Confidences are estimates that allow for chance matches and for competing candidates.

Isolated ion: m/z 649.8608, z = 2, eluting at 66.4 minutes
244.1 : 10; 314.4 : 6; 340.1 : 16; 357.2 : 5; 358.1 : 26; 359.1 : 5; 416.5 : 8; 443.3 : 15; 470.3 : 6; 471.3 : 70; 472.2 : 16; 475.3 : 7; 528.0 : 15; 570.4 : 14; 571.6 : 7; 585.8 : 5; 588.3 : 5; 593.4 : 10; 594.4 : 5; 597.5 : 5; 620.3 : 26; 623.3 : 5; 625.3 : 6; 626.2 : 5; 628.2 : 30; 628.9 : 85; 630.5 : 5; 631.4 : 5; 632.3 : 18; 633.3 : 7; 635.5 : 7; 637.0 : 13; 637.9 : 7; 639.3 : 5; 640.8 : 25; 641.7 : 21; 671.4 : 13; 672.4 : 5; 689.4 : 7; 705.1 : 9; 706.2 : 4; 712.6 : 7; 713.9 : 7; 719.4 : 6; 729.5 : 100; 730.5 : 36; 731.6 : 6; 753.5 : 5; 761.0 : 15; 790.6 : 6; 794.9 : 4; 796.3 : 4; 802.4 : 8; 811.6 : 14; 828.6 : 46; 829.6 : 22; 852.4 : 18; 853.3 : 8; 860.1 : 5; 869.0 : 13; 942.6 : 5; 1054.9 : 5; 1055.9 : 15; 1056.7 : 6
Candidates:
#1 C(pyrocam)TLLVTPDLKR - fair
Precursor neutral mass: 1297.707 Da
Fragment annotation: y3 at 416.5; y6 at 729.5; y7 at 828.6; y9 at 1054.9; y9 2+ at 528.0; b3 at 358.1; b4 at 471.3; b5 at 570.4; b6 at 671.4; y7-NH3 at 811.6; b3-H2O at 340.1; a4 at 443.3; precursor-H2O 2+ at 640.8; b3 isotope at 359.1; b4 isotope at 472.2; b6 isotope at 672.4; y6 isotope at 730.5; y7 isotope at 829.6

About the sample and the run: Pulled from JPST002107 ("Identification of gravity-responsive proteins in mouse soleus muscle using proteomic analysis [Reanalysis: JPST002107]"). Species: Mus musculus. Conditions of this sample: strain: C57BL/6J; material: soleus muscle; treatment: hindlimb unloading. Enzyme used for proteolysis: trypsin. The mass spectrometer used for acquisition was LTQ Orbitrap Elite. Fragment masses are of low resolution, good to about 0.5 m/z.